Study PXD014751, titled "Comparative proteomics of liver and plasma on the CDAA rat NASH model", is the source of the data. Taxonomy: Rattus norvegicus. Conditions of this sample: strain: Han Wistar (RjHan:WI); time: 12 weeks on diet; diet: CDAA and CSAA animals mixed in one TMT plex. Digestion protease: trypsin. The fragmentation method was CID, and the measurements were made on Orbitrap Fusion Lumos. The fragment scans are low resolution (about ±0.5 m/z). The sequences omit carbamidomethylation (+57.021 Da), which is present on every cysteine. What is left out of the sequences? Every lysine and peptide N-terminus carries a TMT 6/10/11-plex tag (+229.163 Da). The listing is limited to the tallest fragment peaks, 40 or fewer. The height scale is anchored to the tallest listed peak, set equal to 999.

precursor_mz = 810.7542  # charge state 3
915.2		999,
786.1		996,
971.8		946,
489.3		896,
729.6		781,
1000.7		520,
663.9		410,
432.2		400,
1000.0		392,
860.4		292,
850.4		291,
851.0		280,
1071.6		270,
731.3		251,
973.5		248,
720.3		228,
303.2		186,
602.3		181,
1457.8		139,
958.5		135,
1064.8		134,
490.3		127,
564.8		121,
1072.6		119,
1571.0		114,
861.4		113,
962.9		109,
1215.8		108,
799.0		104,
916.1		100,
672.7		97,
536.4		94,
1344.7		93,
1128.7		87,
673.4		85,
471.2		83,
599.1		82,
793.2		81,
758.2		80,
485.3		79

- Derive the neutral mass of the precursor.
  2429.241 Da, i.e. (m/z − 1.00728) × 3.

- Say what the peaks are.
  303.2 (y2 +QR); 432.2 (y3 +E); 489.3 (y4 +G); 602.3 (y5 +L); 731.3 (y6 +E); 860.4 (y7 +E); 973.5 (y8 +I); 485.3 (b3 +IAA); 958.5 (b7); 1071.6 (b8 +I); 536.4 (b8^2); 564.8 (b9^2 +G); 1344.7 (b11 +SE); 672.7 (b11^2); 1457.8 (b12 +I); 729.6 (b12^2); 1571.0 (b13 +I); 786.1 (b13^2); 850.4 (b14^2 +E); 915.2 (b15^2 +E); 971.8 (b16^2 +L); 1000.0 (b17^2 +G); 1064.8 (b18^2 +E); 471.2 (y4-H2O); 663.9 (b11-H2O^2); 720.3 (b12-H2O^2); 1128.7 (b19^2 or b9); 1215.8 (b10 or y10); 490.3 (y4 M+1); 861.4 (y7 M+1); 1072.6 (b8 M+1)

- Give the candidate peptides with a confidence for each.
  IAAETDQIGSEIIEELGEQR (0.99)

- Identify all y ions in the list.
  y2, y3, y4, y5, y6, y7 and y8.

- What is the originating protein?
  Vesicle transport through interaction with t-SNAREs homolog 1B (Vti1b, P58200), residues 152 to 171; number of other genes with the same peptide: 1.

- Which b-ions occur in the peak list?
  b3, b7, b8, b9, b11, b12, b13, b14, b15, b16, b17 and b18.

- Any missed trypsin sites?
  Missed sites: 0.